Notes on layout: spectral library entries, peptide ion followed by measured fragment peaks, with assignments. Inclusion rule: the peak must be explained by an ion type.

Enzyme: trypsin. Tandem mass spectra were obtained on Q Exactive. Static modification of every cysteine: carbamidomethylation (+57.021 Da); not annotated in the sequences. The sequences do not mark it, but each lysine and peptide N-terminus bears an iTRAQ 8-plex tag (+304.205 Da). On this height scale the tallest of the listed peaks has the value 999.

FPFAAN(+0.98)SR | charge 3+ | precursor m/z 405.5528
112.087 30 immonium R-NH3
143.082 12 internal AA
158.092 76 y1-NH3
175.119 190 y1
219.114 14 internal FA
244.140 26 y2-H2O
245.126 128 y2-NH3
262.150 999 y2
316.164 39 internal PFA
359.168 11 y3-H2O
360.148 47 y3-NH3
377.177 110 y3
424.282 136 a1
431.186 14 y4-NH3
448.214 86 y4
452.276 629 b1
519.251 141 y5
666.318 79 y6
696.398 13 b3
Probability correct: 0.99